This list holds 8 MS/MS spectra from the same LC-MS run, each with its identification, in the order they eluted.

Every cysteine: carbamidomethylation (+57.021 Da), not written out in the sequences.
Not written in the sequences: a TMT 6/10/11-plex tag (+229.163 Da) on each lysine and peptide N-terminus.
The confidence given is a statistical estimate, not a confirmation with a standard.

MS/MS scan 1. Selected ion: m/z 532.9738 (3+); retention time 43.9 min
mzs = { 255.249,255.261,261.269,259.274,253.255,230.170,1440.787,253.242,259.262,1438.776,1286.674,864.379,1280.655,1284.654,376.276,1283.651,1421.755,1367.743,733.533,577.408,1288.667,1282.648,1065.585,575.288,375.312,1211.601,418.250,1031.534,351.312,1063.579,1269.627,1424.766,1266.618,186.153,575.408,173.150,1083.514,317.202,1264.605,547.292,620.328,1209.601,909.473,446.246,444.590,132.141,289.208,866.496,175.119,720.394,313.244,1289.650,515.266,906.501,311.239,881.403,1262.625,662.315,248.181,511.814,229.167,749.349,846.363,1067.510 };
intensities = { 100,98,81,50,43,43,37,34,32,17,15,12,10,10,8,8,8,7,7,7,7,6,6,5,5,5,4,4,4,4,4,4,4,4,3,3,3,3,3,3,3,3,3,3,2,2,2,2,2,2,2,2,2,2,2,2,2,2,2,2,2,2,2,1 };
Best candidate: SEESSDKK (probable, 90%)
Precursor mass error: +1.3 ppm
Explained intensity: 13%
Cleavages seen: 7 of 7
Matched peaks: {"intact tag": 230.170, "a1": 289.208, "b1": 317.202, "y1": 376.276, "a2": 418.250, "b2": 446.246, "y5^2": 511.814, "a3": 547.292, "b3": 575.288, "b4": 662.315, "y2": 733.533, "b5": 749.349, "b6-H2O": 846.363, "b6": 864.379}

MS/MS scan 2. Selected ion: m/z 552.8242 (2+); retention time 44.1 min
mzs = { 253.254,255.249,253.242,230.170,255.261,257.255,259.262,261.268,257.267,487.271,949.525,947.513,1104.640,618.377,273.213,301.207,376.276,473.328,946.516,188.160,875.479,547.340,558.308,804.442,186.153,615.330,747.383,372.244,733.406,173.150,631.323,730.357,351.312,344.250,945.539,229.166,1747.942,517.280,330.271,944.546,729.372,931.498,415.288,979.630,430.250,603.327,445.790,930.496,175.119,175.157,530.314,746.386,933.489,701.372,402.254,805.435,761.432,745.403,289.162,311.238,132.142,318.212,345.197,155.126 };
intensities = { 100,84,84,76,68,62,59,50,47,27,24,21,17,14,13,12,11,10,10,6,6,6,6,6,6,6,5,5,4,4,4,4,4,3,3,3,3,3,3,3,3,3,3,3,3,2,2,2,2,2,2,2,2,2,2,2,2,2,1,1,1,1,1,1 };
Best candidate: AADAGNK (probable, 90%)
Precursor mass error: -0.2 ppm
Explained intensity: 23%
Cleavages seen: 6 of 6
Source protein: CDP-diacylglycerol--inositol 3-phosphatidyltransferase (MGAL_10B083059, A0A8B6DHL3)
Organism: Mytilus galloprovincialis
Matched peaks: {"intact tag": 230.170, "a1": 273.213, "b1": 301.207, "a2": 344.250, "b2": 372.244, "y1": 376.276, "b3": 487.271, "y3-NH3": 530.314, "y3": 547.340, "b4": 558.308, "b5": 615.330, "y4": 618.377, "b6": 729.372, "y5": 733.406, "y6": 804.442, "parent": 1104.640}

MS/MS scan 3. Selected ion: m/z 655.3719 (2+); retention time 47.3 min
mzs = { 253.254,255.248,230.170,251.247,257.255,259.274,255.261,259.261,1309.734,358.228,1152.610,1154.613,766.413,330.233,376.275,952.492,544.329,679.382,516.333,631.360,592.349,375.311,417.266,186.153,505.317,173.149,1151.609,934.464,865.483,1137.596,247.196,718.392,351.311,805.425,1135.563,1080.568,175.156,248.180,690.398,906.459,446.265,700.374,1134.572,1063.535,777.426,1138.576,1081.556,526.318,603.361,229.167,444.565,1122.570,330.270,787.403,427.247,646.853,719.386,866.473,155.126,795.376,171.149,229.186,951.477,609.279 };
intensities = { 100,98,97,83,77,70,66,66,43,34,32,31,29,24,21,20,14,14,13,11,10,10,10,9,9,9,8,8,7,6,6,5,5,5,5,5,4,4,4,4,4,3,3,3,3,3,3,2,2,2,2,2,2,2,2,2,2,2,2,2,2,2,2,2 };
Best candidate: QSVSSSEK (secure, 99%)
Precursor mass error: +0.1 ppm
Explained intensity: 32%
Cleavages seen: 7 of 7
Source protein: Vitellogenin (MGAL_10B083961, A0A8B6F3S5)
Organism: Mytilus galloprovincialis
Matched peaks: {"intact tag": 230.170, "a1": 330.233, "b1": 358.228, "y1": 376.275, "a2": 417.266, "b2-H2O": 427.247, "y2": 505.317, "a3": 516.333, "b3-H2O": 526.318, "b3": 544.329, "y3": 592.349, "b4": 631.360, "parent-NH3^2": 646.853, "y4": 679.382, "a5": 690.398, "b5": 718.392, "y5": 766.413, "a6": 777.426, "b6": 805.425, "y6": 865.483, "b7": 934.464, "parent": 1309.734}

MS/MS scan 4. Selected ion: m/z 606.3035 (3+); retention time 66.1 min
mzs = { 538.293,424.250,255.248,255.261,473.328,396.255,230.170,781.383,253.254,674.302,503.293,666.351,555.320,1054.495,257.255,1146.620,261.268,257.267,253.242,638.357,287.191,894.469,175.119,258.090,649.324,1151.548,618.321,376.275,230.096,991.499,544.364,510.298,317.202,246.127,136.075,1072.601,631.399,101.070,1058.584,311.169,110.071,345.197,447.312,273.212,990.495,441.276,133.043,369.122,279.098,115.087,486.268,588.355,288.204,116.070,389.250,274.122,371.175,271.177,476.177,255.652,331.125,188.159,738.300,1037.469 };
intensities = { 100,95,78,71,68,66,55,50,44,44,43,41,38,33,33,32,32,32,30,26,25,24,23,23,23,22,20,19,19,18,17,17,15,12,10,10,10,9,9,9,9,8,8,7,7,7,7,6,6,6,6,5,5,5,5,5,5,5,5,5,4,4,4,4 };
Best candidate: GHNQPCIYDNTIR (secure, 99%)
Precursor mass error: -0.1 ppm
Explained intensity: 54%
Cleavages seen: 12 of 12
Source protein: carbamoyl-phosphate synthase (glutamine-hydrolyzing) (MGAL_10B013023, A0A8B6BPD6)
Organism: Mytilus galloprovincialis
Matched peaks: {"imm. Q": 101.070, "imm. H": 110.071, "imm. C(cam)": 133.043, "imm. Y": 136.075, "y1": 175.119, "int PC-CO": 230.096, "intact tag": 230.170, "int CI-CO": 246.127, "int PC": 258.090, "y2-NH3": 271.177, "int CI": 274.122, "int YD": 279.098, "b1": 287.191, "y2": 288.204, "int DNT": 331.125, "int PCI": 371.175, "y3": 389.250, "a2": 396.255, "b2": 424.250, "y4-NH3": 486.268, "y4": 503.293, "a3": 510.298, "b3": 538.293, "y5": 618.321, "a4": 638.357, "b4-NH3": 649.324, "b4": 666.351, "y6": 781.383, "y7": 894.469, "y8-NH3": 1037.469, "y8": 1054.495, "y9": 1151.548}

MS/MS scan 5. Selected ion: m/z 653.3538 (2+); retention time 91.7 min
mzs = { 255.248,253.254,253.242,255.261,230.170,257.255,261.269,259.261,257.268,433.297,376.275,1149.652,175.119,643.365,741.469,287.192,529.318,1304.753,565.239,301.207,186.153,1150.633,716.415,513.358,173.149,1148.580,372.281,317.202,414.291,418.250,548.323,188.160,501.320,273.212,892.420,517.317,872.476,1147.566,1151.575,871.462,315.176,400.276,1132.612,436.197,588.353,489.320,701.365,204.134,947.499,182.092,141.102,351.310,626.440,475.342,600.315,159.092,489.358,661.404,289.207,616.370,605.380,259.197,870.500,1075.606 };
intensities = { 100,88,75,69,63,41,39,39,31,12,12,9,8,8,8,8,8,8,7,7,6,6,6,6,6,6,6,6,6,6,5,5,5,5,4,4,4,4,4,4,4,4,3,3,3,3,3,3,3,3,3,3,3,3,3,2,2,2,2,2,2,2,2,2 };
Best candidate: AIVLDECTR (probable, 90%)
Precursor mass error: -2.4 ppm
Explained intensity: 15%
Cleavages seen: 7 of 8
Source protein: Low-density lipoprotein receptor-related protein 1 (Alpha-2-macroglobulin receptor) (MGAL_10B063281, A0A8B6EE81)
Organism: Mytilus galloprovincialis
Matched peaks: {"y1": 175.119, "intact tag": 230.170, "a1": 273.212, "b1": 301.207, "b2": 414.291, "y3": 436.197, "b3": 513.358, "y4": 565.239, "b4": 626.440, "b5": 741.469, "b6": 870.500, "y7": 892.420}

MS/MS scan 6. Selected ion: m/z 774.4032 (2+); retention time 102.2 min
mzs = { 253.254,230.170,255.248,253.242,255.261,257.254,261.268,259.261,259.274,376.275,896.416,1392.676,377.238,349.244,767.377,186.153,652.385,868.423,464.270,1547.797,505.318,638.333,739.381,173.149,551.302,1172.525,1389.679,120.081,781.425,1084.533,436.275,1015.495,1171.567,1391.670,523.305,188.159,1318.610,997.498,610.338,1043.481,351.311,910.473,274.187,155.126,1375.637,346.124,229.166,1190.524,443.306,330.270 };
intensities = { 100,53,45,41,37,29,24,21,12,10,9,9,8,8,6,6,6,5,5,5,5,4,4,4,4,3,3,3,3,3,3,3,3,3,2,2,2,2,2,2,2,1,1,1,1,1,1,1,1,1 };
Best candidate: FSSSEEFEK (secure, 99%)
Precursor mass error: -0.2 ppm
Explained intensity: 32%
Cleavages seen: 8 of 8
Source protein: Multifunctional protein CAD (MGAL_10B027327, A0A8B6FPV1)
Organism: Mytilus galloprovincialis
Matched peaks: {"imm. F": 120.081, "intact tag": 230.170, "a1": 349.244, "y1": 376.275, "b1": 377.238, "a2": 436.275, "b2": 464.270, "y2": 505.318, "a3": 523.305, "b3": 551.302, "a4": 610.338, "b4": 638.333, "y3": 652.385, "a5": 739.381, "b5": 767.377, "y4": 781.425, "a6": 868.423, "b6": 896.416, "y5": 910.473, "y6": 997.498, "a7": 1015.495, "b7": 1043.481, "y7": 1084.533, "y8": 1171.567, "b8": 1172.525, "parent": 1547.797}

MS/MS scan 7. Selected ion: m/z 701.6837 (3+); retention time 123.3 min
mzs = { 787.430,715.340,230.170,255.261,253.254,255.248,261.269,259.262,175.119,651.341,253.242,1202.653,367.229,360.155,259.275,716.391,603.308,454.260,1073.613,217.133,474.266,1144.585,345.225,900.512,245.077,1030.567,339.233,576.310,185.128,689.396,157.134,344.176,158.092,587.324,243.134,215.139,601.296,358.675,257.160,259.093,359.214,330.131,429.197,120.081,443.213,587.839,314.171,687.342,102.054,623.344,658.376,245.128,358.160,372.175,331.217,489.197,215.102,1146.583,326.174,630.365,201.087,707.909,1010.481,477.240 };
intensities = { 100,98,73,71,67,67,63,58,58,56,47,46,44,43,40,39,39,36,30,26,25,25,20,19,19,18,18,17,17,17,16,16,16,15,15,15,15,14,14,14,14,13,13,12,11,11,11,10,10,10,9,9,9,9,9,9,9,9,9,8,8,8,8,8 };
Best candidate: HSM(ox)NPFDEIAIEEAVR (secure, 99%)
Precursor mass error: -0.6 ppm
Explained intensity: 50%
Cleavages seen: 12 of 15
Source protein: Electron transfer flavoprotein subunit beta (MGAL_10B014513, A0A8B6FWX7)
Organism: Mytilus galloprovincialis
Matched peaks: {"imm. E": 102.054, "imm. F": 120.081, "y1-NH3": 158.092, "y1": 175.119, "intact tag": 230.170, "y2-NH3": 257.160, "int EIA": 314.171, "int EEA": 330.131, "a1": 339.233, "y3": 345.225, "int DEI": 358.160, "int PFD": 360.155, "b1": 367.229, "int IEE": 372.175, "int DEIA": 429.197, "int AIEE": 443.213, "b2": 454.260, "y4": 474.266, "int PFDE": 489.197, "b3": 601.296, "y5": 603.308, "b4-CH4SO": 651.341, "a4": 687.342, "b4": 715.340, "y6": 716.391, "y7": 787.430, "y8": 900.512, "y10": 1144.585}

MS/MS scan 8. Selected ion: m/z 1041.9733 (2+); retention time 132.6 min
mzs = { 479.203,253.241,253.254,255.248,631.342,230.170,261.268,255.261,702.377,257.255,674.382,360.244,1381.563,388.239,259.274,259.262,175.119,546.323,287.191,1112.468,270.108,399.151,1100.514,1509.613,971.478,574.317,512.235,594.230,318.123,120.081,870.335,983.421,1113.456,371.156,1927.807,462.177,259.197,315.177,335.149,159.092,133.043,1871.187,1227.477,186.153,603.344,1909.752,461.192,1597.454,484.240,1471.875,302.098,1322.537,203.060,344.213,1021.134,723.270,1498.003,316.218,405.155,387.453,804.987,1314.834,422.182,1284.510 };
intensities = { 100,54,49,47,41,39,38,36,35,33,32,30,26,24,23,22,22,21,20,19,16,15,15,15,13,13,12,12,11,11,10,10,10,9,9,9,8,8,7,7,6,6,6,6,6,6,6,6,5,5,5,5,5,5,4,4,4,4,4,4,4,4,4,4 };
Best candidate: GTWGAPGDELFEDGSCR (secure, 99%)
Precursor mass error: +0.2 ppm
Explained intensity: 61%
Cleavages seen: 16 of 16
Source protein: Programmed cell death protein 4 (MGAL_10B022127, A0A8B6GZ77)
Organism: Mytilus galloprovincialis
Matched peaks: {"imm. F": 120.081, "imm. C(cam)": 133.043, "imm. W": 159.092, "y1": 175.119, "intact tag": 230.170, "a1": 259.197, "int PGD": 270.108, "b1": 287.191, "int GDE": 302.098, "y2-NH3": 318.123, "y2": 335.149, "a2": 360.244, "b2": 388.239, "int PGDE": 399.151, "y3-NH3": 405.155, "y3": 422.182, "y4-H2O": 461.192, "y4-NH3": 462.177, "y4": 479.203, "int PGDEL": 512.235, "a3": 546.323, "b3": 574.317, "y5": 594.230, "a4": 603.344, "b4": 631.342, "a5": 674.382, "b5": 702.377, "y6": 723.270, "y7": 870.335, "b8": 971.478, "y8": 983.421, "b9": 1100.514, "y9": 1112.468, "y10": 1227.477, "y11": 1284.510, "y12": 1381.563, "y14": 1509.613}

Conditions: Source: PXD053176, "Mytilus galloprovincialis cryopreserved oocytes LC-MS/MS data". Source organism: Mytilus galloprovincialis. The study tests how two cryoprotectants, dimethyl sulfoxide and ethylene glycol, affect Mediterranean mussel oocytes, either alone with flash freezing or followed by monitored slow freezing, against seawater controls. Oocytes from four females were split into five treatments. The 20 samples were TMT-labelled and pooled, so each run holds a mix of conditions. Recorded for this sample: material: oocytes; multiplexed conditions: seawater control, DMSO 1.5 M, ethylene glycol 1.5 M, each cryoprotectant with flash freezing or monitored slow freezing; fraction: 3. For digestion, trypsin was used. The measurements were made on LTQ Orbitrap Elite.